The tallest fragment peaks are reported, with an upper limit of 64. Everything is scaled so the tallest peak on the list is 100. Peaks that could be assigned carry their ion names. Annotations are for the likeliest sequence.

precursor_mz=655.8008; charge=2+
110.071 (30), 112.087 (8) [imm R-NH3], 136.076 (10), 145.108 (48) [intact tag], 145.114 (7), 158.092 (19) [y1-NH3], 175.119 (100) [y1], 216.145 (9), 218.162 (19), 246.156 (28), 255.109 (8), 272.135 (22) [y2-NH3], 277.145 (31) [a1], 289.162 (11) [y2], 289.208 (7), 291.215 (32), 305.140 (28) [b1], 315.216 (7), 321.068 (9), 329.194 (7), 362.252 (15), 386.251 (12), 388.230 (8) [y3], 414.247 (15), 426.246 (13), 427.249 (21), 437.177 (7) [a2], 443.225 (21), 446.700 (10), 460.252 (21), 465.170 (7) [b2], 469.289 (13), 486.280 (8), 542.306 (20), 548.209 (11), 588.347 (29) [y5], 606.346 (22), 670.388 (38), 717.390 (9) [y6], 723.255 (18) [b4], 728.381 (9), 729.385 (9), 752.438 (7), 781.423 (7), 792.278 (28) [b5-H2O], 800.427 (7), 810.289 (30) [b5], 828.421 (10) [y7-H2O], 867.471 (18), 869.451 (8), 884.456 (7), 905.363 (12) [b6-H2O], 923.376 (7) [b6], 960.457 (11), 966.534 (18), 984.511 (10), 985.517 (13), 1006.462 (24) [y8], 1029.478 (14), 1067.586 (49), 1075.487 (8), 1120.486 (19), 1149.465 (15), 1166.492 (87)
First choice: [+144.1021]-C[+57.0215]C[+57.0215]T[+27.9949]ESLVNR
Posterior probability: 0.90
Mods: an iTRAQ 4-plex tag on the N-terminus, carbamidomethylation on C1, carbamidomethylation on C2 and formylation on T3
Monoisotopic mass: 1309.5877 Da
Share of listed intensity explained: 38%
Bond coverage: 8 of 8
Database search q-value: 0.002
Observed mass: 1309.587 Da
Residues whose order the peaks leave open: none

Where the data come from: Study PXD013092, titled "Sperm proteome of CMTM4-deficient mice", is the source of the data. The sample under study is from Mus musculus. Conditions of this sample: material: sperm; itraq mix: Cmtm4 knockout and wild type. The digesting enzyme was trypsin. MS/MS acquired on Q Exactive.